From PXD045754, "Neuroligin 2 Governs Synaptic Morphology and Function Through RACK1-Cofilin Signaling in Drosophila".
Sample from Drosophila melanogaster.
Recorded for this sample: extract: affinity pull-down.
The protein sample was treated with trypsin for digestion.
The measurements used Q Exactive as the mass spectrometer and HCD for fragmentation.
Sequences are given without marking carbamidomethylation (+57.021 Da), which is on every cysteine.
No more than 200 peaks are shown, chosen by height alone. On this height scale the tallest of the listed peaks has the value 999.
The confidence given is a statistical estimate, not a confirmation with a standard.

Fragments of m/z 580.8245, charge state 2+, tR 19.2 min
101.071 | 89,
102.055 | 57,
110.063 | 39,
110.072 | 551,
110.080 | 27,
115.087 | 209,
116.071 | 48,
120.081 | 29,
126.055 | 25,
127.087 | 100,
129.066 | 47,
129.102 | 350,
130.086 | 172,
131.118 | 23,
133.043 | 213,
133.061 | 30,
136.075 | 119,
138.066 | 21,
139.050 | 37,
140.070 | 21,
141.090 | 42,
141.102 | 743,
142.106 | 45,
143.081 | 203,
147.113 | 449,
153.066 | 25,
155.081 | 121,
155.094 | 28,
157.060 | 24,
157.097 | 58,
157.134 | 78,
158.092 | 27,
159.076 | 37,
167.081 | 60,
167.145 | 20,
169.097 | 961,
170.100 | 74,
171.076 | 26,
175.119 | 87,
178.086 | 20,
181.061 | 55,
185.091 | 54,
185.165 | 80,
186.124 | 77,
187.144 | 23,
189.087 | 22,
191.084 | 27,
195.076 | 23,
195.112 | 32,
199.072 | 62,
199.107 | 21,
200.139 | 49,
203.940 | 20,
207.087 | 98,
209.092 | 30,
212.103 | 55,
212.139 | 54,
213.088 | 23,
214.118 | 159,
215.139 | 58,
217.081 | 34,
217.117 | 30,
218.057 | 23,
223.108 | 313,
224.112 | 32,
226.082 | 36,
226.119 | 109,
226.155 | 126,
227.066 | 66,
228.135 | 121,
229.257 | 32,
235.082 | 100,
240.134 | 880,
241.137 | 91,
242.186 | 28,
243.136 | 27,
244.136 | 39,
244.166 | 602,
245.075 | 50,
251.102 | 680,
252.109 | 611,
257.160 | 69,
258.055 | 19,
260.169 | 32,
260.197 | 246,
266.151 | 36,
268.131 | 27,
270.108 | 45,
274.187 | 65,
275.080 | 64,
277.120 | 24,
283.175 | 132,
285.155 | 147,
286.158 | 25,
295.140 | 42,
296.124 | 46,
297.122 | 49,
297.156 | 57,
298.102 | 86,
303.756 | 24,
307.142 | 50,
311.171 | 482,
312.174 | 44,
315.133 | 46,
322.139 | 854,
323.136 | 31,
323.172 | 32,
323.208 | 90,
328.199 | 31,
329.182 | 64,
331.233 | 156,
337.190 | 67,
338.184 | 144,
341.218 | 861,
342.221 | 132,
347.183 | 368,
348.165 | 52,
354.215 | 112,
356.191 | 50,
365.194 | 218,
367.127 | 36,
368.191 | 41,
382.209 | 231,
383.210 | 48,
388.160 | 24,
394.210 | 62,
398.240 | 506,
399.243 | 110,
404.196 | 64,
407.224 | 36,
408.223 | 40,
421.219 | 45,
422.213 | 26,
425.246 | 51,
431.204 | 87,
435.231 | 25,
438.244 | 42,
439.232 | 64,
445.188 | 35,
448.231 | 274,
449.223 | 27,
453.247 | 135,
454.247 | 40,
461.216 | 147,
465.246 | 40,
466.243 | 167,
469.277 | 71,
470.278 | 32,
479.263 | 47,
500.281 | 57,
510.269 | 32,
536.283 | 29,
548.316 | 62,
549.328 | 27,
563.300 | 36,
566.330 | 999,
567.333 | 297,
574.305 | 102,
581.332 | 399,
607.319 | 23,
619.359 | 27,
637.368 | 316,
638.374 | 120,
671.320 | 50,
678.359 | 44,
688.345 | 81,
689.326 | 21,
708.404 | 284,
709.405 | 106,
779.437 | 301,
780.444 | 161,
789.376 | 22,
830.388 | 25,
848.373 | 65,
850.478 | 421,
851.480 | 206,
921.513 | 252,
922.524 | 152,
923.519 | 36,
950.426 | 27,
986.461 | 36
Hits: {"AAPAAAAAPAGPPK": "99%"}
Chemical formula: C52H85N15O15 | Theoretical neutral mass: 1159.6350 Da | Precursor mass error: -0.4 ppm | Bond coverage: 12 of 13 | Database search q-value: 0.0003 | Stretches of unproven order: none
Matched peaks: 115.087: a2+ | 129.102: y1-H2O+ | 130.086: y1-NH3+ | 143.081: b2+ | 147.113: y1+ | 212.139: a3+ | 214.118: internal AAA | 226.119: internal PAG | 226.155: y2-H2O+ | 240.134: b3+ | 241.137: b3+ iso1 | 244.166: y2+ | 283.175: a4+ | 285.155: internal AAAA | 286.158: internal AAAA iso1 | 297.156: internal APAG | 311.171: b4+ | 312.174: b4+ iso1 | 323.172: internal PAGP | 323.208: y3-H2O+ | 341.218: y3+ | 342.221: y3+ iso1 | 354.215: a5+ | 382.209: b5+ | 383.210: b5+ iso1 | 398.240: y4+ | 399.243: y4+ iso1 | 435.231: b6-H2O+ | 453.247: b6+ | 454.247: b6+ iso1 | 469.277: y5+ | 470.278: y5+ iso1 | 566.330: y6+ | 567.333: y6+ iso1 | 637.368: y7+ | 638.374: y7+ iso1 | 708.404: y8+ | 709.405: y8+ iso1 | 779.437: y9+ | 780.444: y9+ iso1 | 850.478: y10+ | 851.480: y10+ iso1 | 921.513: y11+ | 922.524: y11+ iso1 | 923.519: y11+ iso2